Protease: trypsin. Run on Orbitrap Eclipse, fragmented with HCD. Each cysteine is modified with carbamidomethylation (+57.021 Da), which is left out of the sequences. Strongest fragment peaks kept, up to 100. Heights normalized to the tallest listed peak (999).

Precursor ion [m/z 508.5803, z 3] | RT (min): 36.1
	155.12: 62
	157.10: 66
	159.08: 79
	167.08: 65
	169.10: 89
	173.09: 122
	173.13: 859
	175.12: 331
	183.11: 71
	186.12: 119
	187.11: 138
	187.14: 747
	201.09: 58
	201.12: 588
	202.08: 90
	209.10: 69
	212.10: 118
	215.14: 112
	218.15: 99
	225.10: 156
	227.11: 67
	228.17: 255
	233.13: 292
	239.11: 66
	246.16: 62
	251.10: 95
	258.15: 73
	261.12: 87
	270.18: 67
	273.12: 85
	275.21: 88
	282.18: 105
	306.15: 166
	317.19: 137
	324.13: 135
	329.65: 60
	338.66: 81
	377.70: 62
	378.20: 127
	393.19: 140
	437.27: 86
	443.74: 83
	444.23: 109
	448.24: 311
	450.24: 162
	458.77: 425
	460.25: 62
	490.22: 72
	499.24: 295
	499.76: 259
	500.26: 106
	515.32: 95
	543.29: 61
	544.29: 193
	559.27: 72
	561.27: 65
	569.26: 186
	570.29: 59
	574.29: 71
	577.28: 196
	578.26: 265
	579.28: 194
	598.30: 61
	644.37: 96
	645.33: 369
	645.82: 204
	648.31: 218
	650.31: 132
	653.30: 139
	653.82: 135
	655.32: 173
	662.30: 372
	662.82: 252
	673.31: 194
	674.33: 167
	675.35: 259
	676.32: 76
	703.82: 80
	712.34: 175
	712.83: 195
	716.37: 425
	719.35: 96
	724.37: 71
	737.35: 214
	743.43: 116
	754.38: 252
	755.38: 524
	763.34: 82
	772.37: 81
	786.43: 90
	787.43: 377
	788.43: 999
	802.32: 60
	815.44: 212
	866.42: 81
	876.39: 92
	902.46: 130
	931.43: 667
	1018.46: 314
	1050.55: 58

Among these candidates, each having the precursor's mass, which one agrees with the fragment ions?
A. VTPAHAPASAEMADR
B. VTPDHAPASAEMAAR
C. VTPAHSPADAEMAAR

Answer C: VTPAHSPADAEMAAR. b and y ions matched in the spectrum: 6 for A, 9 for B and 13 for C.

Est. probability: 99%
What each peak is: 175.12 is y1; 246.16 is y2; 317.19 is y3; 448.24 is y4; 577.28 is y5; 648.31 is y6; 763.34 is y7; 931.43 is y9; 1018.46 is y10; 578.26 is y11^2+; 662.30 is y13^2+; 712.83 is y14^2+; 201.12 is b2; 559.27 is y5-H2O; 569.26 is y11-H2O^2+; 653.30 is y13-H2O^2+; 703.82 is y14-H2O^2+; 183.11 is b2-H2O; 173.13 is a2; 270.18 is a3; 306.15 is PAH internal; 393.19 is PAHS internal
Likely interfering peptide: LSVAAQEAAR (2+), giving 574.29 is y5; 645.33 is y6; 716.37 is y7; 902.46 is y9